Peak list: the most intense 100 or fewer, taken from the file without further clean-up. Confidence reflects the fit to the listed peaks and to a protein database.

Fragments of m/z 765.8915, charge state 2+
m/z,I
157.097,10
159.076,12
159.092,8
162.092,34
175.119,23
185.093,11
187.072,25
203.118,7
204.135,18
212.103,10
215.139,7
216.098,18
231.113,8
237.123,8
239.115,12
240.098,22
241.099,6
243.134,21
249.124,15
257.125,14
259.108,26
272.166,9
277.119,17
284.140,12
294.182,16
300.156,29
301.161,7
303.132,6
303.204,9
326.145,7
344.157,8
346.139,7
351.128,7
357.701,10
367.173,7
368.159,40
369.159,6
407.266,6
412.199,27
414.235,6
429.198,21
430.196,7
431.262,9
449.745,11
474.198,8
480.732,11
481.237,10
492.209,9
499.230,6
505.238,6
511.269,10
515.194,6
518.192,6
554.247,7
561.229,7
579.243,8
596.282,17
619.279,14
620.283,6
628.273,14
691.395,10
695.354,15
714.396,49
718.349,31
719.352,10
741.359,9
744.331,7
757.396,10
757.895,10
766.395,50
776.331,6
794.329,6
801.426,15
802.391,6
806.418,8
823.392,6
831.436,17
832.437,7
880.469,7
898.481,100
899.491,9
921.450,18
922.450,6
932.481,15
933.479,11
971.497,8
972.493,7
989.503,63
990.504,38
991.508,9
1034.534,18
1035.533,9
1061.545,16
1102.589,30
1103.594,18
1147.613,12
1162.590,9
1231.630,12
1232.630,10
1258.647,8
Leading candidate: DALELGTIVNASGDR
Probability correct: 0.99
Modifications: none
Precursor mass error: -0.1 ppm
Matched intensity: 31%
Precursor neutral mass: 1529.768 Da
Cleavage: one end was not made by the enzyme
Order taken from the database: D1-A2, A11-D14
Peaks accounted for: 989.50 = y10+ | 990.50 = y10+ isotope | 718.35 = y7+ | 1102.59 = y11+ | 300.16 = b3+ | 187.07 = b2+ | 175.12 = y1+ | 429.20 = b4+ | 1103.59 = y11+ isotope | 216.10 = ASG internal | 831.44 = y8+ | 932.48 = y9+ | 619.28 = y6+ | 1231.63 = y12+ | 159.08 = a2+ | 933.48 = y9+ isotope | 719.35 = y7+ isotope | 1232.63 = y12+ isotope | 991.51 = y10+ 2nd isotope | 971.50 = y10-H2O+ | 972.49 = y10-H2O+ isotope | 301.16 = b3+ isotope | 832.44 = y8+ isotope | 505.24 = y5+ | 620.28 = y6+ isotope

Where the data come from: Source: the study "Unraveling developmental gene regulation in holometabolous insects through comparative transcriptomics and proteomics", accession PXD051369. The sample was taken from Bombyx mori. The sample: material: whole animal; time: egg, freshly laid (white); stage: egg. Digest: trypsin. Fragmentation was carried out by HCD, with Orbitrap Exploris 480 as the instrument.